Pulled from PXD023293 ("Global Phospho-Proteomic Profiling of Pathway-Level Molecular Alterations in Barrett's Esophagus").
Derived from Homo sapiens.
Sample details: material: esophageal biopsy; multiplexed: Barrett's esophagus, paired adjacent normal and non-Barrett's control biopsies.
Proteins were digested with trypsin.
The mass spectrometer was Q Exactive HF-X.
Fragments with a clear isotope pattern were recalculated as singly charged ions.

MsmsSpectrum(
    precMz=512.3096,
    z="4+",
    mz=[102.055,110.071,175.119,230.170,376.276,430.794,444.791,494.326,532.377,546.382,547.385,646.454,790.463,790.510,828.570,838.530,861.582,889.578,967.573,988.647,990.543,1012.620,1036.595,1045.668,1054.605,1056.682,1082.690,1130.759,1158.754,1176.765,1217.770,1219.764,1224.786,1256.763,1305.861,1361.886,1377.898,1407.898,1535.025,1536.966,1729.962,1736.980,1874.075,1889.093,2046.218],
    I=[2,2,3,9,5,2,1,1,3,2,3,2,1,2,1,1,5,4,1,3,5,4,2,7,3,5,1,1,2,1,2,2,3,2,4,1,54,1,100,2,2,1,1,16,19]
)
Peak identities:
* 175.119 = y1
* 532.377 = y2
* 790.463 = y4
* 990.543 = y6
* 828.570 = b3
* 1056.682 = b5
* 1256.763 = b7
* 2046.218 = parent
* 102.055 = imm. E
* 230.170 = whole tag
Call: (+229.16)-QK(+229.16)LIDAEEEK(+229.16)R [very likely, 90%]
Mods: a TMT 6/10/11-plex tag on the N-terminus, a TMT 6/10/11-plex tag on K2 and a TMT 6/10/11-plex tag on K10
Elemental formula: C81[13C]12H159N20[15N]3O27
Bonds covered: 5 of 10
Protein's organism: Homo sapiens
Precursor neutral mass: 2045.209 Da
Order taken from the database: Q1-L3, I4-D5, A6-E7